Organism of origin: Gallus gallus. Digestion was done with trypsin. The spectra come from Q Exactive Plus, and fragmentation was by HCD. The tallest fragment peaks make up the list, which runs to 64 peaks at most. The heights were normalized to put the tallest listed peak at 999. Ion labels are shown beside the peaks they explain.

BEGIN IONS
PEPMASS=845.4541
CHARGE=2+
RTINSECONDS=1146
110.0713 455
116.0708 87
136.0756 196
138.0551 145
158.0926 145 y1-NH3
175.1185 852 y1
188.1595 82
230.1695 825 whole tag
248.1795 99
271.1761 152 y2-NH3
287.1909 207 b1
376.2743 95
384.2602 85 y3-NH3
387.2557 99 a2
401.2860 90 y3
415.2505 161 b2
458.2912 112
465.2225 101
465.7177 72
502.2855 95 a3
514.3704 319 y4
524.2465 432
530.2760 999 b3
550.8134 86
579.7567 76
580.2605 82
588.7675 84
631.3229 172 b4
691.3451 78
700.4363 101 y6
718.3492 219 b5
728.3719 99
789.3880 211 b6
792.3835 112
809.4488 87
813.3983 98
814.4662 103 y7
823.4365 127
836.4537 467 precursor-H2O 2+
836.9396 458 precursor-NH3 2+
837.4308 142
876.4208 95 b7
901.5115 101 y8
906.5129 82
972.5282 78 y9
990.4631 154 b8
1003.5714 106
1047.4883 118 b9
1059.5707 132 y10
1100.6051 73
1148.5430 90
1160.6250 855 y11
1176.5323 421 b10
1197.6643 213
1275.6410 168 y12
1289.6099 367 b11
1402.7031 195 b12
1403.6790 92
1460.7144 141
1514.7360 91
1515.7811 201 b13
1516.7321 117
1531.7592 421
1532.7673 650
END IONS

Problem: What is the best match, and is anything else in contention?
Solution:
#1 [+229.1629]-GQDTSASNGELLLR, 99%